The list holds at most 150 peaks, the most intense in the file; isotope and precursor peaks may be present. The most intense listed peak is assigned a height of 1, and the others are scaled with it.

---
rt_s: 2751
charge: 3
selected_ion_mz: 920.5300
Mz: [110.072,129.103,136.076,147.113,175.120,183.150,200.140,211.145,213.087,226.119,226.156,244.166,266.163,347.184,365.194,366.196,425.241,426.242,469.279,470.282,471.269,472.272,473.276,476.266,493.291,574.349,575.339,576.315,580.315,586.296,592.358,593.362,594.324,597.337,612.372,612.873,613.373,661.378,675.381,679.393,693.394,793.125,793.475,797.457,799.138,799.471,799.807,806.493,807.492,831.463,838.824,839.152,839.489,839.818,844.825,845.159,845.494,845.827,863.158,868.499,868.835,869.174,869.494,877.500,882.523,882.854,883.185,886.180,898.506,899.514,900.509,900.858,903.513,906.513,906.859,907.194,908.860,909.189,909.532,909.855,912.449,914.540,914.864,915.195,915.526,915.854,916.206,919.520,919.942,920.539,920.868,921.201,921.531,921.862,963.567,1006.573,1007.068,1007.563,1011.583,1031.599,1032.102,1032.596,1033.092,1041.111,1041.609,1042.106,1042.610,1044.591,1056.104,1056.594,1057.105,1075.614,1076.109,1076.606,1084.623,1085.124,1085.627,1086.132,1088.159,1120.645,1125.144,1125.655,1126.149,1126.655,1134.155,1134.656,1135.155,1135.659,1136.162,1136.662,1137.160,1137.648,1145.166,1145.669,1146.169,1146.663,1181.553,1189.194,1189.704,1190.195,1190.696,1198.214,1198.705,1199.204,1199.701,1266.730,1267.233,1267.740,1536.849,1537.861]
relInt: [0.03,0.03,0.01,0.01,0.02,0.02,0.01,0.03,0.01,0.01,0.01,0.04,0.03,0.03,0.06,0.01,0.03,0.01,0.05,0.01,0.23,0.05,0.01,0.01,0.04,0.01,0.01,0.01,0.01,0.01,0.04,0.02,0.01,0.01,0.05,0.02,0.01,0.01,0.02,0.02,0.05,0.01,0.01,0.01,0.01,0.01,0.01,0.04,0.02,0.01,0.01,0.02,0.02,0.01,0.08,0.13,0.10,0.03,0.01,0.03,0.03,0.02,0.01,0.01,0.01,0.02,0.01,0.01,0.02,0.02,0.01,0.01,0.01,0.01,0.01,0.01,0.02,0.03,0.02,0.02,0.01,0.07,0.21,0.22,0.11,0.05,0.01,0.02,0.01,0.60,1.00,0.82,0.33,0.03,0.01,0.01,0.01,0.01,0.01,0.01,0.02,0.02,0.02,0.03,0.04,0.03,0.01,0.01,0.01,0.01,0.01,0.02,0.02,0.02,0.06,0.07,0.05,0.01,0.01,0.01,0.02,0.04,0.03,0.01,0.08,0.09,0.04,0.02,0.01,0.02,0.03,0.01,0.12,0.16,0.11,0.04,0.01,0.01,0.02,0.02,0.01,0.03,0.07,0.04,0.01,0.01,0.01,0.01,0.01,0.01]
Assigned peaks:
175.120 y(1)
471.269 y(4)
586.296 y(5)
612.372 y(10)++
1041.111 y(18)++
1084.623 y(19)++
1134.155 y(20)++
1198.214 y(21)++
799.138 y(21)+++
1266.730 y(22)++
844.825 y(22)+++
882.523 y(23)+++
365.194 b(3)
493.291 b(4)
592.358 b(5)
679.393 b(6)
1536.849 b(14)
1145.166 b(20)++
1032.102 y(18)-H2O++
1075.614 y(19)-H2O++
1125.144 y(20)-H2O++
1189.194 y(21)-H2O++
347.184 b(3)-H2O
476.266 b(4)-NH3
574.349 b(5)-H2O
661.378 b(6)-H2O
1136.662 b(20)-NH3++
200.140 a(2)
914.864 parent-NH3+++
920.539 parent+++
213.087 int. DP
266.163 int. HK
110.072 imm(H)
366.196 b(3) iso1
472.272 y(4) iso1
473.276 y(4) iso2
593.362 b(5) iso1
612.873 y(10)++ iso1
613.373 y(10)++ iso2
799.471 y(21)+++ iso1
799.807 y(21)+++ iso2
845.159 y(22)+++ iso1
845.494 y(22)+++ iso2
845.827 y(22)+++ iso3
915.195 parent-NH3+++ iso1
915.526 parent-NH3+++ iso2
915.854 parent-NH3+++ iso3
920.868 parent+++ iso1
921.201 parent+++ iso2
921.531 parent+++ iso3
1032.596 y(18)-H2O++ iso1
1033.092 y(18)-H2O++ iso2
1041.609 y(18)++ iso1
1042.106 y(18)++ iso2
1042.610 y(18)++ iso3
1076.109 y(19)-H2O++ iso1
1076.606 y(19)-H2O++ iso2
1085.124 y(19)++ iso1
1085.627 y(19)++ iso2
1086.132 y(19)++ iso3
1125.655 y(20)-H2O++ iso1
1126.149 y(20)-H2O++ iso2
1126.655 y(20)-H2O++ iso3
1134.656 y(20)++ iso1
1135.155 y(20)++ iso2
1135.659 y(20)++ iso3
1137.160 b(20)-NH3++ iso1
1145.669 b(20)++ iso1
1146.169 b(20)++ iso2
1146.663 b(20)++ iso3
1189.704 y(21)-H2O++ iso1
1267.233 y(22)++ iso1
1267.740 y(22)++ iso2
1537.861 b(14) iso1
Peptide matches: {"NLHKVSPSLKGFLDRLLVRDPAQR": "probable"}
Modifications: none
Chemical formula: C123H207N39O33
Calculated mass: 2758.5719 Da
Mass error: -1.3 ppm
Share of listed intensity explained: 82%
Protein: Serine/threonine-protein kinase PAK 4 (PAK4, O96013)
Location: 537-560
Organism: Homo sapiens
Observed mass: 2758.568 Da
Order taken from the database: P7-D14, R15-R19, P21-Q23

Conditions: Species: Homo sapiens. Proteins were digested with trypsin. Ion dissociation was performed by HCD.